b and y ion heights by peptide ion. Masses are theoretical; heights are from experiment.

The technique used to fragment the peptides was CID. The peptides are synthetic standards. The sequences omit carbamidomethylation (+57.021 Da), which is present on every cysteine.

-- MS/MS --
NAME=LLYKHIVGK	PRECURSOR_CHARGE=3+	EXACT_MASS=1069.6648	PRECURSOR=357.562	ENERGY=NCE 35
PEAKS
147.113, 0.05 "y(1)"; 204.134, 0.06 "y(2)"
208.647, 0.04 "y(4)++"; 227.175, 0.13 "b(2)"
259.670, 0.01 "b(4)++"; 277.176, 0.10 "y(5)++"
303.203, 0.12 "y(3)"; 328.200, 0.02 "b(5)++"
341.224, 0.06 "y(6)++"; 384.742, 0.03 "b(6)++"
390.239, 0.02 "b(3)"; 416.287, 0.08 "y(4)"
422.756, 1.00 "y(7)++"; 434.276, 0.03 "b(7)++"
462.787, 0.03 "b(8)++"; 479.298, 0.43 "y(8)++"
518.334, 0.05 "b(4)"; 553.346, 0.19 "y(5)"
655.393, 0.03 "b(5)"; 681.441, 0.02 "y(6)"
768.477, 0.01 "b(6)"; 844.504, 0.01 "y(7)"

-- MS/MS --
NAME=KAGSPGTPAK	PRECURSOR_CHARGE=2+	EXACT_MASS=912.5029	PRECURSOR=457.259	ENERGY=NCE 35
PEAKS
147.113, 0.07 "y(1)"; 200.139, 0.11 "b(2)"
221.126, 0.01 "b(5)++"; 237.140, 0.01 "y(5)++"
257.161, 0.03 "b(3)"; 285.666, 0.03 "y(6)++"
300.161, 0.05 "b(7)++"; 315.203, 0.28 "y(3)"
329.182, 0.02 "y(7)++"; 344.193, 0.05 "b(4)"
348.687, 0.17 "b(8)++"; 384.206, 0.08 "b(9)++"
393.211, 0.03 "y(9)++"; 416.250, 0.10 "y(4)"
441.246, 0.35 "b(5)"; 498.267, 0.12 "b(6)"
570.325, 0.42 "y(6)"; 599.315, 0.21 "b(7)"
657.357, 0.02 "y(7)"; 696.367, 0.06 "b(8)"
714.378, 0.47 "y(8)"; 767.405, 0.34 "b(9)"
785.415, 1.00 "y(9)"

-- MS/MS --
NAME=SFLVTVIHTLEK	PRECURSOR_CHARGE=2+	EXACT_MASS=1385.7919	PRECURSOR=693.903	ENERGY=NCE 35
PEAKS
235.108, 0.18 "b(2)"; 276.155, 0.02 "y(2)"
348.192, 0.32 "b(3)"; 370.719, 0.01 "y(6)++"
389.239, 0.03 "y(3)"; 420.253, 0.02 "y(7)++"
447.260, 0.10 "b(4)"; 449.263, 0.02 "b(8)++"
470.777, 0.05 "y(8)++"; 490.287, 0.18 "y(4)"
520.311, 0.20 "y(9)++"; 548.308, 0.07 "b(5)"
556.329, 0.01 "b(10)++"; 576.853, 0.44 "y(10)++"
627.346, 0.31 "y(5)"; 647.376, 0.07 "b(6)"
650.387, 0.05 "y(11)++"; 740.430, 0.52 "y(6)"
760.460, 0.03 "b(7)"; 839.499, 0.33 "y(7)"
897.519, 0.11 "b(8)"; 940.546, 1.00 "y(8)"
998.567, 0.04 "b(9)"; 1039.615, 0.36 "y(9)"
1111.651, 0.04 "b(10)"; 1152.699, 0.10 "y(10)"
1240.694, 0.09 "b(11)"; 1299.767, 0.01 "y(11)"

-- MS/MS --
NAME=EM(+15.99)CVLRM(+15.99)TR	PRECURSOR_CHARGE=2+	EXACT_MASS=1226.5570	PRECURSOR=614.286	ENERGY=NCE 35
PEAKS
175.119, 0.24 "y(1)"; 276.167, 0.54 "y(2)"
277.085, 0.17 "b(2)"; 290.155, 0.05 "y(4)++"
346.697, 0.05 "y(5)++"; 396.231, 0.37 "y(6)++"
403.188, 0.04 "b(6)++"; 423.202, 0.69 "y(3)"
476.247, 0.86 "y(7)++"; 476.706, 0.86 "b(7)++"
527.230, 0.46 "b(8)++"; 536.184, 0.98 "b(4)"
579.303, 1.00 "y(4)"; 649.268, 0.06 "b(5)"
692.387, 0.17 "y(5)"; 791.456, 0.08 "y(6)"
805.370, 0.58 "b(6)"; 951.486, 0.07 "y(7)"
952.405, 0.18 "b(7)"; 1053.453, 0.72 "b(8)"
1098.522, 0.06 "y(8)"

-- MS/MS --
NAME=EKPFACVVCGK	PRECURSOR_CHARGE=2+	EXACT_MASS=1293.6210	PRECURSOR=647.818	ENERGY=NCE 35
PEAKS
204.134, 0.01 "y(2)"; 258.145, 0.02 "b(2)"
287.155, 0.01 "b(5)++"; 355.198, 0.01 "b(3)"
364.165, 0.06 "y(3)"; 367.171, 0.01 "b(6)++"
397.188, 0.01 "y(7)++"; 416.705, 0.01 "b(7)++"
463.233, 0.05 "y(4)"; 466.239, 0.01 "b(8)++"
502.266, 0.04 "b(4)"; 519.249, 0.35 "y(9)++"
546.254, 0.03 "b(9)++"; 562.302, 0.05 "y(5)"
573.303, 0.03 "b(5)"; 574.765, 0.03 "b(10)++"
583.296, 0.18 "y(10)++"; 722.332, 0.12 "y(6)"
733.334, 0.02 "b(6)"; 793.370, 0.10 "y(7)"
832.402, 0.02 "b(7)"; 931.471, 0.03 "b(8)"
940.438, 0.05 "y(8)"; 1037.491, 1.00 "y(9)"
1091.501, 0.01 "b(9)"; 1148.523, 0.03 "b(10)"
1165.586, 0.01 "y(10)"

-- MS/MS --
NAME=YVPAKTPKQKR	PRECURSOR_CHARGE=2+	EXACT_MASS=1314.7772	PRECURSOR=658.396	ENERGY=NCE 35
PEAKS
263.139, 0.01 "b(2)"; 303.214, 0.01 "y(2)"
328.714, 0.01 "y(5)++"; 360.192, 0.01 "b(3)"
379.216, 0.01 "b(7)++"; 379.238, 0.01 "y(6)++"
431.229, 0.01 "b(4)"; 431.272, 0.01 "y(3)"
443.263, 0.01 "b(8)++"; 443.285, 0.01 "y(7)++"
478.804, 0.01 "y(8)++"; 527.330, 1.00 "y(9)++"
559.324, 0.01 "b(5)"; 559.367, 0.01 "y(4)"
757.424, 0.07 "b(7)"; 757.468, 0.07 "y(6)"
885.519, 0.02 "b(8)"; 885.563, 0.02 "y(7)"
956.600, 0.01 "y(8)"; 1013.578, 0.01 "b(9)"
1053.653, 0.07 "y(9)"; 1141.673, 0.02 "b(10)"

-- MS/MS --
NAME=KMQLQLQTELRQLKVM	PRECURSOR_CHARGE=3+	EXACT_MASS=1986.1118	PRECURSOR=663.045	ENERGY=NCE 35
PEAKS
249.127, 0.08 "y(2)"; 251.146, 0.01 "b(4)++"
260.143, 0.02 "b(2)"; 315.176, 0.01 "b(5)++"
371.718, 0.01 "b(6)++"; 377.222, 0.03 "y(3)"
387.736, 0.01 "y(6)++"; 388.201, 0.02 "b(3)"
444.278, 0.07 "y(7)++"; 486.271, 0.01 "b(8)++"
490.306, 0.02 "y(4)"; 501.285, 0.03 "b(4)"
508.800, 0.01 "y(8)++"; 559.324, 0.02 "y(9)++"
618.364, 0.02 "y(5)"; 623.353, 0.02 "y(10)++"
629.344, 0.05 "b(5)"; 679.895, 0.03 "y(11)++"
685.385, 0.05 "b(11)++"; 742.428, 0.06 "b(6)"
743.924, 0.05 "y(12)++"; 749.414, 0.09 "b(12)++"
774.465, 0.03 "y(6)"; 800.466, 0.14 "y(13)++"
805.956, 0.54 "b(13)++"; 864.495, 0.23 "y(14)++"
870.003, 1.00 "b(14)++"; 870.487, 1.00 "b(7)"
887.549, 0.03 "y(7)"; 919.538, 0.09 "b(15)++"
930.016, 0.58 "y(15)++"; 971.534, 0.01 "b(8)"
1016.592, 0.01 "y(8)"; 1100.577, 0.05 "b(9)"
1117.640, 0.02 "y(9)"; 1213.661, 0.01 "b(10)"
1245.698, 0.01 "y(10)"; 1358.782, 0.01 "y(11)"
1369.762, 0.01 "b(11)"; 1486.841, 0.01 "y(12)"
1497.821, 0.01 "b(12)"; 1610.905, 0.01 "b(13)"